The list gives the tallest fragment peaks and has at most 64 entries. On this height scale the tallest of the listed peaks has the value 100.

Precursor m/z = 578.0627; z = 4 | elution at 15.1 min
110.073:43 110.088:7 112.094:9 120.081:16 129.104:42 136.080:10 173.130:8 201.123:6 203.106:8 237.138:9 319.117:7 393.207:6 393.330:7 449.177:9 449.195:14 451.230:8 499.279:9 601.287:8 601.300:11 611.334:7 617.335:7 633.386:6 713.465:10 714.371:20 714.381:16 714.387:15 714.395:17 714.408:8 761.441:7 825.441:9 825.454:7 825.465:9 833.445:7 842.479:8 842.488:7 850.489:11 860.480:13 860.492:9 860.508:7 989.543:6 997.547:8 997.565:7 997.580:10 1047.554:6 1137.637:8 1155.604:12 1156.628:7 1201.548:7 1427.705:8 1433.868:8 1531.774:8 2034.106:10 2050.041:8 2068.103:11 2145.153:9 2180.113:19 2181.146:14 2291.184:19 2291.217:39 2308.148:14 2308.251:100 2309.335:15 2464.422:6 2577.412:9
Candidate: KLSRELDFVSHHVRTKLDE, probable
Elemental formula: C101H165N31O31
Error: -3.1 ppm
Matched intensity: 22%
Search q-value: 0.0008
Observed mass: 2308.222 Da
Stretches of unproven order: S3-D7, S10-H11, R14-E19
Peaks accounted for: 110.07 immonium H, 120.08 immonium F, 499.28 y(8)++, 611.33 y(10)++, 761.44 y(6), 825.44 b(7)-NH3, 842.48 b(7), 860.48 y(7), 989.54 b(8), 997.55 y(8), 1531.77 b(13)-NH3, 2050.04 y(17)-H2O, 2068.10 y(17), 2145.15 b(18)-NH3, 2181.15 y(18)

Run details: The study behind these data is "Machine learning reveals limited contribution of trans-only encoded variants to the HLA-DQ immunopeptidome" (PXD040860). Source organism: Homo sapiens. Sample conditions: run type: fraction series; strain: IHW09100; material: HLA-homozygous B lymphoblastoid cells; medium: RPMI with 15% fetal bovine serum and sodium pyruvate; extract: HLA-DQ-bound peptides (SPVL3 antibody affinity eluate); fraction: RP-HPLC fraction 21. Digestion enzyme: none used. Which instrument? TripleTOF 5600.